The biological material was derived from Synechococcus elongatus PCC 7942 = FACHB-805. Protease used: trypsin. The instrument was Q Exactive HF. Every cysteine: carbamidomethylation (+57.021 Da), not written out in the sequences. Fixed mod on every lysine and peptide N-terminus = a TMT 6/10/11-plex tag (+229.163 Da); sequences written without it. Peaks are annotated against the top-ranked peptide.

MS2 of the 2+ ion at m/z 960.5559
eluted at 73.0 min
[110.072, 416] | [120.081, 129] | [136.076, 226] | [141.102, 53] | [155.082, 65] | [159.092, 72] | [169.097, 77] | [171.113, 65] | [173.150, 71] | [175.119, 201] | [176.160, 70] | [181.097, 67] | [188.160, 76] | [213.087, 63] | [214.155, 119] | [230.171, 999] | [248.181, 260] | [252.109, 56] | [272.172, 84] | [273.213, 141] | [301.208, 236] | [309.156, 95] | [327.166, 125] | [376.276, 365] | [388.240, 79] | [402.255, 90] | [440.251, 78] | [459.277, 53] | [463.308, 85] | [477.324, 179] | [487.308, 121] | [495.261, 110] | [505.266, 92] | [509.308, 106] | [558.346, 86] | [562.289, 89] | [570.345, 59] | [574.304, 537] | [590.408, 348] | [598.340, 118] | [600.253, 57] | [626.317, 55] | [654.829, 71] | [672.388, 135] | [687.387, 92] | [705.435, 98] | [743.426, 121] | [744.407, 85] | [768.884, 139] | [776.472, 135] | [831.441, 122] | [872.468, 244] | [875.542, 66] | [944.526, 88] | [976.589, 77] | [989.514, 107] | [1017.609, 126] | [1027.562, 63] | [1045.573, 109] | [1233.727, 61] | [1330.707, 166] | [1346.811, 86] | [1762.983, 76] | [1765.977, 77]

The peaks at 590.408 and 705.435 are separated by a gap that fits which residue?
Observed difference: 115.027. Matching residue: aspartate (D). Residue mass: 115.027.

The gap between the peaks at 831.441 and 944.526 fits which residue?
The separation is 113.085, consistent with leucine or isoleucine (L/I) at residue mass 113.084.

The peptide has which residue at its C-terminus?
Lysine, i.e. K.

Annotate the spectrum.
  376.276 y1
  477.324 y2
  590.408 y3
  705.435 y4
  776.472 y5
  875.542 y6
  976.589 y7
  1233.727 y10
  1346.811 y11
  301.208 b1
  402.255 b2
  459.277 b3
  574.304 b4
  687.387 b5
  744.407 b6
  831.441 b7
  944.526 b8
  1045.573 b9
  1330.707 b12
  1027.562 b9-H2O
  273.213 a1
  230.171 intact tag

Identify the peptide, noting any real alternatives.
ATGDLGSLTVADLTK
Confidence: 0.99
Likely co-fragmented peptide: SAVANAEHNQGLDPTQLVISQAYADMGPSLKR/4 at m/z 960.76, with y1 175.119, b2 388.240, b3 487.308, b4 558.346, b5 672.388, b6 743.426, b7 872.468, y7 1017.609